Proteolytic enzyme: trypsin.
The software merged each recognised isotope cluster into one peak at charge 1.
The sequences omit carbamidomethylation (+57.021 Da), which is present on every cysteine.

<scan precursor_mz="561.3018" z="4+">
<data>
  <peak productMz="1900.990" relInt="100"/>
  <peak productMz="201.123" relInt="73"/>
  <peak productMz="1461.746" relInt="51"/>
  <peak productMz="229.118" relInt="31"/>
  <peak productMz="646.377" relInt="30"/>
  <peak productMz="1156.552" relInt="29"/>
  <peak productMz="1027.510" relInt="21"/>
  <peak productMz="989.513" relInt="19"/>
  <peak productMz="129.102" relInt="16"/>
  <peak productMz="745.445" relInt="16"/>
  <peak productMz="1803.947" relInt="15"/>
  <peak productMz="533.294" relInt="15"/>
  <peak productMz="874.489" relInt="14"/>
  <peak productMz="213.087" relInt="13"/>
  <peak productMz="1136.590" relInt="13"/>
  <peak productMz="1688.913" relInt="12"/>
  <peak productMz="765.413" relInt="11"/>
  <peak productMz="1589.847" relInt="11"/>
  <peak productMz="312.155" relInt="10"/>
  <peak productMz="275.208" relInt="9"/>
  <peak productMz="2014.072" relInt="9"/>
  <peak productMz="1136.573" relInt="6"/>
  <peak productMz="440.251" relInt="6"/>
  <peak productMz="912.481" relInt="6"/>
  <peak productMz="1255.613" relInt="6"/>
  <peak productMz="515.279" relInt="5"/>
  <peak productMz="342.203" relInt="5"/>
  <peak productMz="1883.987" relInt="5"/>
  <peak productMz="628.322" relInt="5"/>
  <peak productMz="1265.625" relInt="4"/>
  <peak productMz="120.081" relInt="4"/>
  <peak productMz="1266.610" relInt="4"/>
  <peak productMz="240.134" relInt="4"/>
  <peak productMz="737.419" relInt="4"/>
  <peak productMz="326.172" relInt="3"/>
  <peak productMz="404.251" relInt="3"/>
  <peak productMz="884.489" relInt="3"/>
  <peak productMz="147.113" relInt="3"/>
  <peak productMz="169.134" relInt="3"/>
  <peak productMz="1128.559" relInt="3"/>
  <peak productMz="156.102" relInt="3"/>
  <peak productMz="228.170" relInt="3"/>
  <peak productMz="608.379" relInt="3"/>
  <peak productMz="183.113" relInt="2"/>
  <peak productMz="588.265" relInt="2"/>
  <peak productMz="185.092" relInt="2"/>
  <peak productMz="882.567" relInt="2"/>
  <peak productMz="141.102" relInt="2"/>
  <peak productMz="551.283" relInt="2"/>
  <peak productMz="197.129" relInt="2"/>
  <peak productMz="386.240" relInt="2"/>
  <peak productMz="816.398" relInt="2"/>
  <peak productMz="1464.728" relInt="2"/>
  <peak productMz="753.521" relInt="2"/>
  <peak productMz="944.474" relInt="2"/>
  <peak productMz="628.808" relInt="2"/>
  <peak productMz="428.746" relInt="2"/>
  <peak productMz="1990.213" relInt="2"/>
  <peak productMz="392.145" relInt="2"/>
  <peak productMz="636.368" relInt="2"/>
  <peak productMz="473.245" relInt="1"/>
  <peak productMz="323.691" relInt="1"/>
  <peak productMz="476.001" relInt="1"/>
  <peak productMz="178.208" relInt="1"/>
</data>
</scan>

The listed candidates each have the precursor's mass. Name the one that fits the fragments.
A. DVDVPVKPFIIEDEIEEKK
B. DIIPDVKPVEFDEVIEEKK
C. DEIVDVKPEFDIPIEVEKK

B, DIIPDVKPVEFDEVIEEKK.

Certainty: 0.99
Fragment ions: [(120.081, "immonium F"), (129.102, "y1-H2O"), (147.113, "y1"), (169.134, "internal PV-CO"), (185.092, "internal PD-CO"), (197.129, "internal PV"), (201.123, "a2"), (213.087, "internal PD"), (228.170, "internal VK"), (229.118, "b2"), (275.208, "y2"), (312.155, "internal PDV"), (323.691, "y5^2"), (326.172, "internal IPD"), (342.203, "b3"), (386.240, "y3-H2O"), (392.145, "internal EFD"), (404.251, "y3"), (428.746, "y7-H2O^2"), (440.251, "internal PDVK"), (476.001, "y16^4"), (515.279, "y4-H2O"), (533.294, "y4"), (588.265, "internal PVEFD"), (636.368, "internal PDVKPV"), (646.377, "y5"), (745.445, "y6"), (874.489, "y7"), (989.513, "y8"), (1136.590, "y9"), (1265.625, "y10"), (1461.746, "y12"), (1589.847, "y13"), (1688.913, "y14"), (1803.947, "y15"), (1900.990, "y16"), (2014.072, "y17")]